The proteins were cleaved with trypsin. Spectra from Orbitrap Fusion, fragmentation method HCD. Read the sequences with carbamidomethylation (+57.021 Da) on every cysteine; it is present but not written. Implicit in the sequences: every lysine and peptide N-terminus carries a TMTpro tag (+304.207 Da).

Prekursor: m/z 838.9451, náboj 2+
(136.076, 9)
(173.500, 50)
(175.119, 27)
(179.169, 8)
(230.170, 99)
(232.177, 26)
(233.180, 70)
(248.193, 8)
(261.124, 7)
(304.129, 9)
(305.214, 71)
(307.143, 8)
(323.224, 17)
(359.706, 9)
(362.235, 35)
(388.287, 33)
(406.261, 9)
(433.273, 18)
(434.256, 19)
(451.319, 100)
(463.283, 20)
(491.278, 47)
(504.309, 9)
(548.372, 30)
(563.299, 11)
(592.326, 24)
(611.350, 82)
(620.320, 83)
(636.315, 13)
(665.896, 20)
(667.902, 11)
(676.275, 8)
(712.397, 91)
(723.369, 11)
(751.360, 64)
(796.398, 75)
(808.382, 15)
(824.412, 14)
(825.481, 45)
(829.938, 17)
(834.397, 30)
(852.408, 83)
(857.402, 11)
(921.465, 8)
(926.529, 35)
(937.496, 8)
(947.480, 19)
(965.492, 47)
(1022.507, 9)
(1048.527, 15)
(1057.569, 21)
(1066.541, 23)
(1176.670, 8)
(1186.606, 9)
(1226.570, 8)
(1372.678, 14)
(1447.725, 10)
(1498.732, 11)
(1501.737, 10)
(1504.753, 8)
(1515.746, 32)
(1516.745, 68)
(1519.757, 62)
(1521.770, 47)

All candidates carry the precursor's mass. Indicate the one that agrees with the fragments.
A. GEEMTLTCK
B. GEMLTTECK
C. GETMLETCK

GEEMTLTCK, option A. Matched b and y ion counts: 15 for A, 8 for B and 11 for C.

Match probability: 0.99
Peak identities: 305.214 (cleaved tag), 362.235 (b1), 451.319 (y1), 463.283 (a2), 491.278 (b2), 592.326 (a3), 611.350 (y2), 620.320 (b3), 712.397 (y3), 723.369 (a4), 751.360 (b4), 824.412 (a5), 825.481 (y4), 829.938 (prec-18(2+)), 834.397 (b5-18), 852.408 (b5), 926.529 (y5), 937.496 (a6), 947.480 (b6-18), 965.492 (b6), 1048.527 (b7-18), 1057.569 (y6), 1066.541 (b7), 1186.606 (y7), 1226.570 (b8)